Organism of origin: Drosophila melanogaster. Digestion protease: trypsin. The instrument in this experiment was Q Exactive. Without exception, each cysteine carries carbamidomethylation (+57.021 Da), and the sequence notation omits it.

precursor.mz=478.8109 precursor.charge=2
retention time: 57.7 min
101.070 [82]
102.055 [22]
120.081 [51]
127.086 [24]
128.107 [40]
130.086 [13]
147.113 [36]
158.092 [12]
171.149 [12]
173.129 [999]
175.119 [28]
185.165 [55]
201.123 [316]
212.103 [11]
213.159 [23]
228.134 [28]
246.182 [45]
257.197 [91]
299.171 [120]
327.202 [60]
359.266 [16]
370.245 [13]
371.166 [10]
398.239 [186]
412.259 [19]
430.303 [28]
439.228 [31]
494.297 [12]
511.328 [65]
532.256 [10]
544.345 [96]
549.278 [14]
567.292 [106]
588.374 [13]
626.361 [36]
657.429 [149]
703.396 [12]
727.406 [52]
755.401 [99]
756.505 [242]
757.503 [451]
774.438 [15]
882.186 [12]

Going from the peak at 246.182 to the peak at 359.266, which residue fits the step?
Difference 113.084, in line with leucine or isoleucine (L/I) (residue mass 113.084).

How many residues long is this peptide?
The peptide is 9 residues long.

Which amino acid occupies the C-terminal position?
Residue: lysine (K).

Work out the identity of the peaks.
147.113 -> y1, 246.182 -> y2, 359.266 -> y3, 430.303 -> y4, 544.345 -> y5, 657.429 -> y6, 756.505 -> y7, 201.123 -> b2, 130.086 -> y1-17, 173.129 -> a2, 185.165 -> internal VI-28, 213.159 -> internal VI, 228.134 -> internal IN, 299.171 -> internal INA, 327.202 -> internal VIN, 398.239 -> internal VINA, 412.259 -> internal INAL

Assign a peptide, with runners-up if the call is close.
TVVINALVK
Est. probability: 99%
Not ruled out: nothing close

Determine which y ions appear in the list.
y1, y2, y3, y4, y5, y6 and y7.

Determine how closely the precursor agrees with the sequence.
Computed m/z 478.8106, giving +0.7 ppm error.